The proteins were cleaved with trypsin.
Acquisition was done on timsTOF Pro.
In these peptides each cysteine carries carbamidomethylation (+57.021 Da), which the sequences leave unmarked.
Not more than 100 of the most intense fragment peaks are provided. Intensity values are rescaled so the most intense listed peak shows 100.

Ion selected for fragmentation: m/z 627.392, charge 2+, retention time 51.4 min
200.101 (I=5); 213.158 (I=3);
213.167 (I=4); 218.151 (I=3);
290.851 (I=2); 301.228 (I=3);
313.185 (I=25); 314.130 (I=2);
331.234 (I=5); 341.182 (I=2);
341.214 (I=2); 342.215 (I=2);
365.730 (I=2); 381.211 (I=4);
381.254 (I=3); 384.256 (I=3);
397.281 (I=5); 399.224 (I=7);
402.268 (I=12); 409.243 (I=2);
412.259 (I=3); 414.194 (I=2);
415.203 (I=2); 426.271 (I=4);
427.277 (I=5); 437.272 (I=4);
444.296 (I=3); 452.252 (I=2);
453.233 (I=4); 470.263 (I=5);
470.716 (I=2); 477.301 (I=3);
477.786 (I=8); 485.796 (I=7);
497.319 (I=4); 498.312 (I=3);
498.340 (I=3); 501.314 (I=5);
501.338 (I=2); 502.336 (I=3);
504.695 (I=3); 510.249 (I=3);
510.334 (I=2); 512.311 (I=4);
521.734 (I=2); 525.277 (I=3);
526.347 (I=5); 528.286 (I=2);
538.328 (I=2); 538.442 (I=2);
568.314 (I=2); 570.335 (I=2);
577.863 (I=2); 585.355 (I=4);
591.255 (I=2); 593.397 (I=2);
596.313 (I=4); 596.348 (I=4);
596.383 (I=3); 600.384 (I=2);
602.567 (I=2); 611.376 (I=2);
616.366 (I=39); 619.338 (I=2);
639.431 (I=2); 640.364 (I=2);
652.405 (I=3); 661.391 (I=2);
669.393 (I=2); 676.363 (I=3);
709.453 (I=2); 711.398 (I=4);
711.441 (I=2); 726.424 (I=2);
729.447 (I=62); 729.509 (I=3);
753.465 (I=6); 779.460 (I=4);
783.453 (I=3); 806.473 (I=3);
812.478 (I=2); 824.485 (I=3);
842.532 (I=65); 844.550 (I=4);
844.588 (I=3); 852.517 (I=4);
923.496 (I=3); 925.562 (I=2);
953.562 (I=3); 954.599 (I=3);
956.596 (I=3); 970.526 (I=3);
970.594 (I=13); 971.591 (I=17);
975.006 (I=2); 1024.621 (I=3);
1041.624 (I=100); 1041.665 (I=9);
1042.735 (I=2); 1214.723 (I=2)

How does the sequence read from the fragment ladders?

The precursor sits at m/z 627.392 with charge 2+, so the neutral mass is 1252.769 Da.

Reading from the C-terminal end, the y series starts at water plus a proton (19.018):
y2 218.151: +199.133 = a gap that could be A + K
y3 331.234: +113.083 = L/I
y4 402.268: +71.034 = A
y5 501.338: +99.070 = V
y6 616.366: +115.028 = D
y7 729.447: +113.081 = L/I
y8 842.532: +113.085 = L/I
y9 970.594: +128.062 = Q
y10 1041.624: +71.030 = A
Step from the final y ion to the whole peptide (MH+): 212.15 = a gap that could be L/I + V

The b-ion series, read from the N-terminus, with a start of 1.007 (one proton):
b2 213.158: +212.151 = a gap that could be L/I + V
b4 412.259: +199.101 = a gap that could be A + Q
b? 753.465: +341.206 = residues not identified by this step
b? 852.517: +99.052 = V

Reading, N- to C-terminus: [212.151 Da]AQLLDVAL[199.133 Da] (unresolved stretches are given as masses). L = Leu or Ile.

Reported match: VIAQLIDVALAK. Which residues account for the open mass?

VI weighs 212.152, for the gap of 212.151.
AK weighs 199.132, for the gap of 199.133.
Whole peptide: calculated 1252.775 Da, measured 1252.769.

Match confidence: 99%
Fragment assignments: {"y2": 218.151, "y3": 331.234, "y4": 402.268, "y5": 501.338, "y6": 616.366, "y7": 729.447, "y8": 842.532, "y9": 970.594, "y9^2": 485.796, "y10": 1041.624, "y11^2": 577.863, "b2": 213.158, "b4": 412.259, "b7": 753.465, "b8": 852.517, "y7-H2O": 711.441, "y9-NH3": 953.562, "y10-NH3": 1024.621, "y10-H2O^2": 512.311, "int AQ": 200.101, "int IAQ": 313.185, "int IDVA": 399.224, "int IAQL": 426.271, "int QLID": 470.263}